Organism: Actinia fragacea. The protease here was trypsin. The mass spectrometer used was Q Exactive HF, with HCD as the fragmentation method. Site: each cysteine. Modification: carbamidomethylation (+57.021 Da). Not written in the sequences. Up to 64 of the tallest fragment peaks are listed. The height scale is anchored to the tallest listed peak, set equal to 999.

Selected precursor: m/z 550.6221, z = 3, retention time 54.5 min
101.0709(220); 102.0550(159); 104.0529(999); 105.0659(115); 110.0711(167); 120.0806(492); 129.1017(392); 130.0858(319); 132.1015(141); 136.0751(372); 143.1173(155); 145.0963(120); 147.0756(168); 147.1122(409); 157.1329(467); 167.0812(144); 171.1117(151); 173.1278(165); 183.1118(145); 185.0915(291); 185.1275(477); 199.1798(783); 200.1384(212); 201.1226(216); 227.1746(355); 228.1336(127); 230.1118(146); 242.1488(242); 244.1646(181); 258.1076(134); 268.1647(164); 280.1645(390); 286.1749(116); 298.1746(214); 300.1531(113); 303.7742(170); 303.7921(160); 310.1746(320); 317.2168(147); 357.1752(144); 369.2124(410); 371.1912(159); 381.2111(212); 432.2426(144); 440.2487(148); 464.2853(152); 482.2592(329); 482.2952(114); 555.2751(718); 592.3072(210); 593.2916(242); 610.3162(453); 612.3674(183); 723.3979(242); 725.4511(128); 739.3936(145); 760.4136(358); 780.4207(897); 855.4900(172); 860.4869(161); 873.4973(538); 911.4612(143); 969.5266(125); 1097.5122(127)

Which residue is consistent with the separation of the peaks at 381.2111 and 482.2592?
For a gap of 101.0481, the match is threonine (T), with residue mass 101.0477.

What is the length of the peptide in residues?
16 residues long.

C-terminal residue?
Lysine, written K.

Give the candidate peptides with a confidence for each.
{"IAPSIAADMGLQTAYK": "99%"}

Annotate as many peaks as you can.
101.0709 Imm-Q
104.0529 Imm-M
129.1017 y1-H2O
130.0858 y1-NH3
136.0751 Imm-Y
143.1173 internal GL-CO
147.0756 y2-NH3++
147.1122 y1
157.1329 a2
167.0812 internal PS-H2O
171.1117 internal GL
173.1278 internal SI-CO
183.1118 internal SI-H2O
185.0915 internal PS
185.1275 b2
201.1226 internal SI
230.1118 internal QT
242.1488 internal LQ
258.1076 internal AAD
280.1645 internal PSI-H2O
298.1746 internal PSI
310.1746 y2
369.2124 b4
371.1912 internal IAAD
381.2111 y3
440.2487 internal PSIAA
464.2853 b5-H2O
482.2592 y4
482.2952 b5
555.2751 internal PSIAAD
592.3072 y5-H2O
593.2916 y5-NH3
610.3162 y5
723.3979 y6
739.3936 b8
780.4207 y7
911.4612 y8

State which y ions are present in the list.
y1, y2, y3, y4, y5, y6, y7 and y8.

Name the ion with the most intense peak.
m/z 104.0529 is assigned as Imm-M, that is, the immonium ion of methionine.